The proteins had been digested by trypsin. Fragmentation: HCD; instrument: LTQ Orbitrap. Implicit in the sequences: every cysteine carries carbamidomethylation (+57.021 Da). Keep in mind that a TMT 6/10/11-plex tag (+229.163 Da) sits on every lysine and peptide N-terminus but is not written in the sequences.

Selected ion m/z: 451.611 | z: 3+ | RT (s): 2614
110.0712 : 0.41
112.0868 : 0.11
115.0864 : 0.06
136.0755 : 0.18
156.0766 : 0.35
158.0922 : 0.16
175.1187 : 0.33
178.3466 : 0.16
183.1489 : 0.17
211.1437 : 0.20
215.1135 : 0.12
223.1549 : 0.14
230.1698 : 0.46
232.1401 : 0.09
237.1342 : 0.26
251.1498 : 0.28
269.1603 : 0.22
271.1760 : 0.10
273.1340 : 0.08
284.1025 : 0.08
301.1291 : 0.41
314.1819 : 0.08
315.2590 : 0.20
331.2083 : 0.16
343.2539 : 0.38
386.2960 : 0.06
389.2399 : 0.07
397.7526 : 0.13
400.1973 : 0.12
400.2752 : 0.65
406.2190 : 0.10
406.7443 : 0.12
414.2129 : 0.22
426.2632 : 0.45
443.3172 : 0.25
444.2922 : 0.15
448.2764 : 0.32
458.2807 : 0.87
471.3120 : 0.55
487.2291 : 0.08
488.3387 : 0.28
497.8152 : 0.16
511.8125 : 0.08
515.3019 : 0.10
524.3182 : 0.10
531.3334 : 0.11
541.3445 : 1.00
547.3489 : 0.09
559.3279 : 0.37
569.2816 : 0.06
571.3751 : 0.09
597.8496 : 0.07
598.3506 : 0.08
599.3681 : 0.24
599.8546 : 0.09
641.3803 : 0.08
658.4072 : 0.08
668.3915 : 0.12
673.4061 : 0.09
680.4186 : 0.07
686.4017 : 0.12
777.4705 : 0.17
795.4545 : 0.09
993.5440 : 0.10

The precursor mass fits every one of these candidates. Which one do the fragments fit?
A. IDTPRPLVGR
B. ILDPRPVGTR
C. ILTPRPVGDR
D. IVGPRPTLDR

Answer: A

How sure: 0.99
Peak labels: R-NH3 immonium at 112.0868 | y1-NH3 at 158.0922 | y1 at 175.1187 | int PL-CO at 183.1489 | int PL at 211.1437 | y2-NH3 at 215.1135 | intact tag at 230.1698 | y2 at 232.1401 | y5++ at 271.1760 | y3-NH3 at 314.1819 | a1 at 315.2590 | y3 at 331.2083 | b1 at 343.2539 | y7-NH3++ at 389.2399 | y7++ at 397.7526 | b5++ at 406.7443 | y4 at 444.2922 | y8++ at 448.2764 | b2 at 458.2807 | b7++ at 511.8125 | y5-NH3 at 524.3182 | a3 at 531.3334 | y5 at 541.3445 | b3 at 559.3279 | y6-NH3 at 680.4186 | y7-NH3 at 777.4705 | b5-NH3 at 795.4545 | y9-NH3 at 993.5440